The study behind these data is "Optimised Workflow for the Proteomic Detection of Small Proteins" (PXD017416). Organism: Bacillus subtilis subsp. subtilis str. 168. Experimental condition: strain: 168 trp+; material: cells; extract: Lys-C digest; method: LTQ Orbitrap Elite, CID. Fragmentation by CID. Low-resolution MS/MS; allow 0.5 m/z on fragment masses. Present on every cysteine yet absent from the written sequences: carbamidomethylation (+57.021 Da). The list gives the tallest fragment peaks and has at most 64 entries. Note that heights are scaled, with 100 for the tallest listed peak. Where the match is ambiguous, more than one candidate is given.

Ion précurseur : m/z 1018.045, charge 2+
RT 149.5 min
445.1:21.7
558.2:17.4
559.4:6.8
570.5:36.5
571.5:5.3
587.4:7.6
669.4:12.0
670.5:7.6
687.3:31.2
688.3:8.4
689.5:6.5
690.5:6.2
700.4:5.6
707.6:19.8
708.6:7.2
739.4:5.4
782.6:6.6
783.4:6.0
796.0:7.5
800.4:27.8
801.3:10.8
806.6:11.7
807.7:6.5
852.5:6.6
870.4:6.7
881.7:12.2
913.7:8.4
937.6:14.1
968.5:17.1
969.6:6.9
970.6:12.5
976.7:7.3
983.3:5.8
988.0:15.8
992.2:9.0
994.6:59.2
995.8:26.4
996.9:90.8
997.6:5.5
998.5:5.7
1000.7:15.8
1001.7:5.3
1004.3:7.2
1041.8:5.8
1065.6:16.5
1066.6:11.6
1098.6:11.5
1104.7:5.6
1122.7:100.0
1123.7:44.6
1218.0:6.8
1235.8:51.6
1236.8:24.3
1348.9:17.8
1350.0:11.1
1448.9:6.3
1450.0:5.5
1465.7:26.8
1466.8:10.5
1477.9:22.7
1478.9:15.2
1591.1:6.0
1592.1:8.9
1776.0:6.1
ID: (+43.01)-GTGWIEILGAGMVHPNVLK
Confidence: 70%
Peak identities:
  570.5 y5+
  707.6 y6+
  806.6 y7+
  937.6 y8+
  994.6 y9+
  1065.6 y10+
  1122.7 y11+
  1235.8 y12+
  1348.9 y13+
  1477.9 y14+
  1591.1 y15+
  796.0 y15++
  445.1 b4+
  558.2 b5+
  687.3 b6+
  800.4 b7+
  913.7 b8+
  970.6 b9+
  1041.8 b10+
  1098.6 b11+
  1465.7 b14+
  1776.0 b17+
  1104.7 y11-H2O+
  669.4 b6-H2O+
  782.6 b7-H2O+
  559.4 b5+ 13C
  571.5 y5+ 13C
  688.3 b6+ 13C
  708.6 y6+ 13C
  801.3 b7+ 13C
  807.7 y7+ 13C
  995.8 y9+ 13C
  1066.6 y10+ 13C
  1123.7 y11+ 13C
  1236.8 y12+ 13C
  1350.0 y13+ 13C
  1466.8 b14+ 13C
  1478.9 y14+ 13C